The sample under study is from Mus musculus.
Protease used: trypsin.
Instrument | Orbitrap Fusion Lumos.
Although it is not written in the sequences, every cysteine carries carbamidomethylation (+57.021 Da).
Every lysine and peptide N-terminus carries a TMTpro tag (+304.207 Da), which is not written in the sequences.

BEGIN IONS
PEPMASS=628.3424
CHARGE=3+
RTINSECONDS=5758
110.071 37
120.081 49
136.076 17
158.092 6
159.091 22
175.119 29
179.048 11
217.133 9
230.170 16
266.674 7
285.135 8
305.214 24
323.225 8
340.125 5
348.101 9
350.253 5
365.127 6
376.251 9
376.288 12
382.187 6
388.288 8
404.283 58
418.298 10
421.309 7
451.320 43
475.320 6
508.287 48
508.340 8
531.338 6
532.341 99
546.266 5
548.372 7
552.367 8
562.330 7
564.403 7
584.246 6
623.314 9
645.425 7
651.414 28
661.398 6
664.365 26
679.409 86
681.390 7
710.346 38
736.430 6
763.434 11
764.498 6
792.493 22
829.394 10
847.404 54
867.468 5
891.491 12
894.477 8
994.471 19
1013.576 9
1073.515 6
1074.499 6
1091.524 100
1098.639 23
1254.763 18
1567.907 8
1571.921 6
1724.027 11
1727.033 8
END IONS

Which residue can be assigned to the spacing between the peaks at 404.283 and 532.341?
Measured gap 128.058 versus residue mass 128.059: a match to glutamine (Q).

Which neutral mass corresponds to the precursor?
1882.005 Da [(m/z − 1.00728) × 3].

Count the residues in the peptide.
It contains 13 residues.

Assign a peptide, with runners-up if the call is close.
VQFIPFHSDLGYR
How sure: firm, 99%

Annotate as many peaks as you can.
110.071: immonium H, 120.081: immonium F, 136.076: immonium Y, 158.092: y1-NH3, 175.119: y1, 285.135: internal-FH, 305.214: tag ion, 340.125: internal-HSD, 376.288: a1, 382.187: internal-PFH, 404.283: b1, 508.287: y4, 532.341: b2, 546.266: y9²⁺, 584.246: internal-PFHSD, 623.314: y5, 651.414: a3, 661.398: b3-H2O, 679.409: b3, 710.346: y6, 764.498: a4, 792.493: b4, 829.394: y7-H2O, 847.404: y7, 994.471: y8, 1073.515: y9-H2O, 1074.499: y9-NH3, 1091.524: y9

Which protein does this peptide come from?
Lysophosphatidylserine lipase ABHD12 (Abhd12, Q99LR1), residues 359 to 371.

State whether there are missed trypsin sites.
No missed cleavages.

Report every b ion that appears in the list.
b1, b2, b3 and b4.

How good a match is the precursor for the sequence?
The error is -0.4 ppm, given a calculated m/z of 628.3427.